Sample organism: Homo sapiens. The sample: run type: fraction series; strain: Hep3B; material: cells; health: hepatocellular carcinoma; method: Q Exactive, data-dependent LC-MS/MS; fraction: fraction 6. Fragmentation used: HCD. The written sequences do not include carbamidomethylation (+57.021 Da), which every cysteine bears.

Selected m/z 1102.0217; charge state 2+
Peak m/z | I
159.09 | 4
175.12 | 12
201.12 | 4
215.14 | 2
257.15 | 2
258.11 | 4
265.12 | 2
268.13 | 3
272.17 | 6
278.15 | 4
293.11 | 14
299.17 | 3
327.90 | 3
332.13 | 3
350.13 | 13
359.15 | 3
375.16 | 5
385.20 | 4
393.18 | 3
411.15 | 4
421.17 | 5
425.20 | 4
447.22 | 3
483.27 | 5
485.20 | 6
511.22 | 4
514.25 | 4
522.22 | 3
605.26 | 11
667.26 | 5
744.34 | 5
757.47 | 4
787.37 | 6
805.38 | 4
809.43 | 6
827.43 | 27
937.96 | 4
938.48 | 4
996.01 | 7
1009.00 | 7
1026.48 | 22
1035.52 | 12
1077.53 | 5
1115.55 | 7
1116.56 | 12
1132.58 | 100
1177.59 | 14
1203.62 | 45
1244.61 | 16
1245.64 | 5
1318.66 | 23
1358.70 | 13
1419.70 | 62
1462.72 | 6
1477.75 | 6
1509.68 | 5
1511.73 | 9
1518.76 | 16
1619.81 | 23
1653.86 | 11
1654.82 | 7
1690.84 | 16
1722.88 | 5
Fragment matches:
y1: 175.12
y6: 809.43
y7: 938.48
y8: 1035.52
y9: 1132.58
y10: 1203.62
y11: 1318.66
y12: 1419.70
y13: 1518.76
y14: 1619.81
y15: 1690.84
b2: 293.11
b3: 350.13
y9-NH3: 1115.55
b3-H2O: 332.13
b6-H2O: 667.26
a2: 265.12
internal-TV: 201.12
internal-LT: 215.14
internal-EGYA: 421.17
Likeliest peptide: YEGYATVTDAPPECFLTLR
How sure: very strong, 99%
Other candidates: none
Chemical formula: C99H147N23O32S
Mass error: -0.7 ppm
Share of listed intensity explained: 56%
Bonds covered: 13 of 18
Neutral mass: 2202.029 Da
Order not fixed by the main ion series: Y1-E2, C14-L18